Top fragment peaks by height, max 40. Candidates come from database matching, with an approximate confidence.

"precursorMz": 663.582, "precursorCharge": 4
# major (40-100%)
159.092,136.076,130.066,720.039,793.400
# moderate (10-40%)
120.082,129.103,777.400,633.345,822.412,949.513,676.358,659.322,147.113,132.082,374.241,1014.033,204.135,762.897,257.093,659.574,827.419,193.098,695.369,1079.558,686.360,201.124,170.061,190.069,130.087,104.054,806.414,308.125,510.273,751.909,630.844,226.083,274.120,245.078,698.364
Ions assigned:
imm(M): 104.05
y1-H2O: 129.10
y1-NH3: 130.09
imm(Y): 136.08
y1: 147.11
imm(W): 159.09
y2: 204.14
b2: 274.12
int SGY: 308.13
y4: 374.24
y19+++: 633.35
prec-NH3++++: 659.32
prec-NH3++++ 13C: 659.57
y20+++: 676.36
y21+++: 720.04
y23+++: 793.40
y24+++: 822.41
y19++: 949.51
y20++: 1014.03
y21++: 1079.56
Best match: WSGYMEGAVEAGERAAREVLN(deam)GLGK
Estimated probability: 90%
Alternatives: none
PTMs: deamidation on N21
Chemical formula: C114H179N33O38S
Calculated monoisotopic mass: 2650.2809 Da
Bond coverage: 8 of 24
From protein: Amine oxidase [flavin-containing] A (MAOA, P21397)
Organism: Homo sapiens
Measured neutral mass: 2650.299 Da
Residues the ladder does not order: G3-Y4, G7-N21, G22-L23

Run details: The sample was sourced from Homo sapiens. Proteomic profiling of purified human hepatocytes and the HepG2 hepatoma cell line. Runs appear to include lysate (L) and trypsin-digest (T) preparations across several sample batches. Experimental condition: method: Q Exactive, LC-MS/MS. Digestion of the proteins employed trypsin. MS/MS fragmentation: HCD.